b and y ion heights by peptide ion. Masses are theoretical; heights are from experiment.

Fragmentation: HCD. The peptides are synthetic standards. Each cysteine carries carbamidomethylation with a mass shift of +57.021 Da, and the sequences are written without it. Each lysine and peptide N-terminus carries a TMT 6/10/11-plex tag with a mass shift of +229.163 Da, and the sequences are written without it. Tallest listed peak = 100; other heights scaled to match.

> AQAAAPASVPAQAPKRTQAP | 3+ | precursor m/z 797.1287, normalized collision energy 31
[642.38,100%] [b5],[697.41,100%] [y11^2+],[874.50,60%] [y15^2+],[571.34,40%] [b4],[1393.81,40%] [y11]
[301.21,20%] [b1],[429.27,20%] [b2],[500.30,20%] [b3],[897.50,20%] [b8],[910.02,20%] [y16^2+]
[996.57,20%] [b9]

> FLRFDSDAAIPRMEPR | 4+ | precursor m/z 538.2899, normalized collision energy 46
[272.17,100%] [y2],[555.79,71%] [b7^2+],[175.12,43%] [y1],[377.24,28%] [b1],[454.76,26%] [b5^2+]
[591.31,19%] [b8^2+],[626.83,12%] [b9^2+],[490.32,11%] [b2],[520.79,11%] [y9^2+],[323.72,9%] [b3^2+]
[532.25,9%] [y4],[393.21,4%] [y6^2+],[498.28,3%] [b6^2+],[1110.58,3%] [b7],[485.27,2%] [y8^2+]
[540.30,2%] [b12^3+],[578.30,2%] [y10^2+],[621.82,2%] [y11^2+],[679.33,2%] [y12^2+],[683.37,2%] [b10^2+]
[785.41,2%] [y6],[1181.62,2%] [b8],[397.25,1%] [b4^2+],[401.21,1%] [y3],[449.75,1%] [y7^2+]
[1252.65,1%] [b9]

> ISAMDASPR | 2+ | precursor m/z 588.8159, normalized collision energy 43
[430.24,100%] [y4],[747.39,61%] [b5],[175.12,39%] [y1],[501.32,32%] [b3],[272.17,29%] [y2]
[343.25,27%] [b1],[834.38,14%] [y8],[818.43,13%] [b6],[632.36,12%] [b4],[359.20,7%] [y3]
[545.27,5%] [y5],[905.46,4%] [b7],[676.31,3%] [y6]

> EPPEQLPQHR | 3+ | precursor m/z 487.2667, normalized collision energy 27
[537.29,100%] [y4],[269.15,35%] [y4^2+],[810.42,28%] [b5],[456.27,24%] [b2],[682.36,23%] [b4]
[359.21,12%] [b1],[650.37,11%] [y5],[923.50,7%] [b6],[325.69,5%] [y5^2+],[778.43,5%] [y6]
[175.12,4%] [y1],[440.24,4%] [y3],[312.18,3%] [y2],[389.72,3%] [y6^2+],[551.29,2%] [y9^2+]
[907.47,1%] [y7]

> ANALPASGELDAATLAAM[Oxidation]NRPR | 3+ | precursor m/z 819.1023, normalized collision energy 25
[599.37,100%] [b4],[594.32,73%] [y11^2+],[928.97,64%] [y18^2+],[1268.67,36%] [b11],[301.21,27%] [b1]
[486.29,27%] [b3],[272.17,18%] [y2],[708.37,18%] [y13^2+],[985.51,18%] [y19^2+],[1040.56,18%] [b9]
[1078.05,18%] [y21^2+],[1092.57,18%] [b20^2+],[415.25,9%] [b2],[767.46,9%] [b6],[801.41,9%] [y15^2+]

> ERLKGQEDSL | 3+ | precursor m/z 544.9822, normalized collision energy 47
[132.10,100%] [y1],[219.13,71%] [y2],[628.40,67%] [b3],[521.84,65%] [b5^2+],[359.21,60%] [b1]
[258.16,40%] [b2^2+],[707.91,22%] [b8^2+],[515.31,19%] [b2],[1005.54,17%] [y7],[585.87,15%] [b6^2+]
[650.39,15%] [b7^2+]

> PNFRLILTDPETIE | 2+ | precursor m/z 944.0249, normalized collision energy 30
[650.38,100%] [b9^2+],[813.96,17%] [b12^2+],[763.43,10%] [b11^2+],[870.50,9%] [b13^2+],[588.29,8%] [y5]
[1299.76,7%] [b9],[261.14,2%] [y2],[592.87,2%] [b8^2+],[542.35,1%] [b7^2+],[698.91,1%] [b10^2+]
[970.60,1%] [b6],[1083.69,1%] [b7]

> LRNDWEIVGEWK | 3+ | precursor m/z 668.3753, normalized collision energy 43
[364.72,100%] [b4^2+],[522.28,97%] [b6^2+],[376.28,61%] [y1],[748.42,54%] [y4],[562.36,44%] [y2]
[1043.55,29%] [b6],[847.49,21%] [y5],[578.82,19%] [b7^2+],[728.43,17%] [b4],[457.76,12%] [b5^2+]
[691.40,9%] [y3],[628.35,8%] [b8^2+],[250.18,6%] [b2^2+],[914.50,6%] [b5],[307.20,5%] [b3^2+]
[721.39,5%] [b10^2+],[960.57,5%] [y6],[1156.63,5%] [b7],[343.25,4%] [b1],[656.86,4%] [b9^2+]
[499.36,3%] [b2],[1275.69,3%] [y8],[281.68,2%] [y2^2+],[613.40,2%] [b3]

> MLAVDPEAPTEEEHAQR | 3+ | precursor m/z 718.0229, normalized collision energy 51
[545.33,100%] [b3],[361.21,94%] [b1],[474.29,89%] [b2],[759.43,62%] [b5],[175.12,26%] [y1]
[511.27,20%] [y4],[644.40,20%] [b4],[374.21,13%] [y3],[303.18,7%] [y2],[640.32,7%] [y5]
[769.36,6%] [y6],[999.45,5%] [y8],[898.40,4%] [y7],[256.14,3%] [y4^2+],[1096.50,3%] [y9]

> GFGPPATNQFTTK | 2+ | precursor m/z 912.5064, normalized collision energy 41
[491.28,100%] [b3],[287.19,74%] [b1],[434.26,59%] [b2],[376.28,44%] [y1],[477.32,33%] [y2]
[578.37,32%] [y3],[588.33,26%] [b4],[725.44,21%] [y4],[756.42,21%] [b6],[971.51,12%] [b8]
[857.47,11%] [b7],[967.54,9%] [y6],[853.50,7%] [y5],[1099.57,7%] [b9],[1068.59,6%] [y7]
[1236.68,6%] [y9],[667.37,3%] [y10^2+],[1139.63,3%] [y8],[1333.73,3%] [y10],[1246.64,2%] [b10]
[1390.75,2%] [y11],[1347.69,1%] [b11]

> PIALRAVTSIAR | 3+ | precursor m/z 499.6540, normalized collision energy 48
[175.12,100%] [y1],[511.34,64%] [b3],[440.31,54%] [b2],[547.32,29%] [y5],[717.43,25%] [y7]
[446.27,17%] [y4],[624.43,15%] [b4],[646.39,15%] [y6],[569.86,14%] [b9^2+],[390.77,13%] [b5^2+]
[246.16,12%] [y2],[526.34,8%] [b8^2+],[327.22,7%] [b1],[359.24,7%] [y3],[475.82,6%] [b7^2+]
[529.33,6%] [y10^2+],[426.29,5%] [b6^2+],[626.40,4%] [b10^2+],[437.27,3%] [y8^2+],[585.87,3%] [y11^2+]
[1138.71,3%] [b9],[493.81,2%] [y9^2+]